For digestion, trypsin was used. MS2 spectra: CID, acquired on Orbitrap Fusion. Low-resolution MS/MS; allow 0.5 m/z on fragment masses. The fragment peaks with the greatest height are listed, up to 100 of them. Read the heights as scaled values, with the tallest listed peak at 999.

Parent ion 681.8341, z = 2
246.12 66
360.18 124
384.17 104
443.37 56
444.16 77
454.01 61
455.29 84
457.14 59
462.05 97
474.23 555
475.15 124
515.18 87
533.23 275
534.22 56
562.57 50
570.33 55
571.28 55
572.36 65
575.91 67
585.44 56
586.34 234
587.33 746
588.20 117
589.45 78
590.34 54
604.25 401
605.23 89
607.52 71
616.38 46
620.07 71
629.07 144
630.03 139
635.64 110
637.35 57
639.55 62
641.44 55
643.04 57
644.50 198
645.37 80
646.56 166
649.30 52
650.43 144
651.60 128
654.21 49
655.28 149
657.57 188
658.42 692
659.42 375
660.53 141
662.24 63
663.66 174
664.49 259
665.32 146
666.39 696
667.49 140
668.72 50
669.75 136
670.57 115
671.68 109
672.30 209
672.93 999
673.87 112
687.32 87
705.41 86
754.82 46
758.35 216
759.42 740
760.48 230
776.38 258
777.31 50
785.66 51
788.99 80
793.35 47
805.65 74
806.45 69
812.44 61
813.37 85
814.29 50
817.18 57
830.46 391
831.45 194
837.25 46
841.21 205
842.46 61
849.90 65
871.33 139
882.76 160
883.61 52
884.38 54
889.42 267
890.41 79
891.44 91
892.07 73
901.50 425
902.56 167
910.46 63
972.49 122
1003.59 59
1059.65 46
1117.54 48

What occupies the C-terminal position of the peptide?
Arginine, R.

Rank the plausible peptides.
GDMSAAATALNNAR
Estimated probability: 99%

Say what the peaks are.
m/z 246.12: y2
m/z 360.18: y3
m/z 474.23: y4
m/z 587.33: y5
m/z 658.42: y6
m/z 759.42: y7
m/z 830.46: y8
m/z 901.50: y9
m/z 972.49: y10
m/z 1059.65: y11
m/z 462.05: b5
m/z 533.23: b6
m/z 604.25: b7
m/z 705.41: b8
m/z 776.38: b9
m/z 889.42: b10
m/z 1003.59: b11
m/z 1117.54: b12
m/z 457.14: y4-NH3
m/z 570.33: y5-NH3
m/z 641.44: y6-NH3
m/z 812.44: y8-H2O
m/z 884.38: y9-NH3
m/z 444.16: b5-H2O
m/z 515.18: b6-H2O
m/z 687.32: b8-H2O
m/z 758.35: b9-H2O
m/z 871.33: b10-H2O
m/z 672.93: p-H2O++
m/z 475.15: y4 13C
m/z 534.22: b6 13C
m/z 588.20: y5 13C
m/z 605.23: b7 13C
m/z 659.42: y6 13C
m/z 760.48: y7 13C
m/z 777.31: b9 13C
m/z 831.45: y8 13C
m/z 890.41: b10 13C
m/z 902.56: y9 13C